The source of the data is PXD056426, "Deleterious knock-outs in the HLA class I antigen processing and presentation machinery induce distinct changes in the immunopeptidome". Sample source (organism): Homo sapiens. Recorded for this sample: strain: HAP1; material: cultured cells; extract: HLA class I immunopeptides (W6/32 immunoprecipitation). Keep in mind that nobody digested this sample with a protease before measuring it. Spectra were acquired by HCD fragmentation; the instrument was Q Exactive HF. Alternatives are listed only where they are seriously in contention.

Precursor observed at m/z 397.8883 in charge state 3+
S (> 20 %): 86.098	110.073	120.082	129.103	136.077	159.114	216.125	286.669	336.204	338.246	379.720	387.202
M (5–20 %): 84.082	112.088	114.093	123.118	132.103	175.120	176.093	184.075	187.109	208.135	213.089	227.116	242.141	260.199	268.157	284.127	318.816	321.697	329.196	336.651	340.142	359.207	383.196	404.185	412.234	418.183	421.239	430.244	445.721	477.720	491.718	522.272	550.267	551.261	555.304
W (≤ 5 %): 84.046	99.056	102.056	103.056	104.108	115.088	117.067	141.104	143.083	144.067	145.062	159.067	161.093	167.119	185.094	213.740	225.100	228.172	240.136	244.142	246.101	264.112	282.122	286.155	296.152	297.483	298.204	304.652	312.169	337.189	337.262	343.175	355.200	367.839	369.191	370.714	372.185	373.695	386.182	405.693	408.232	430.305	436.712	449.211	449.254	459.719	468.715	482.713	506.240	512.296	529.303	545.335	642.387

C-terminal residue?
Leucine or isoleucine, L/I.

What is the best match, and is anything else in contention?
RETYPDAVKI, 0.99

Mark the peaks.
84.046 imm. E-H2O; 84.082 imm. K-NH3; 86.098 imm. L/I; 102.056 imm. E; 112.088 imm. R-NH3; 114.093 y1-H2O; 132.103 y1; 136.077 imm. Y; 260.199 y2; 286.155 b2; 321.697 y6^2; 359.207 a3; 369.191 b3-H2O; 387.202 b3; 430.305 y4; 522.272 b9-NH3^2; 545.335 y5; 550.267 b4; 551.261 b4+i; 642.387 y6

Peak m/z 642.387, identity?
Ion y6 is the peak at m/z 642.387: the last 6 residues (PDAVKI), charge 1+.

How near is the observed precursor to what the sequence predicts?
The computed m/z is 397.8838; the error is therefore +11.3 ppm.

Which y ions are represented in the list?
y1, y2, y4, y5 and y6.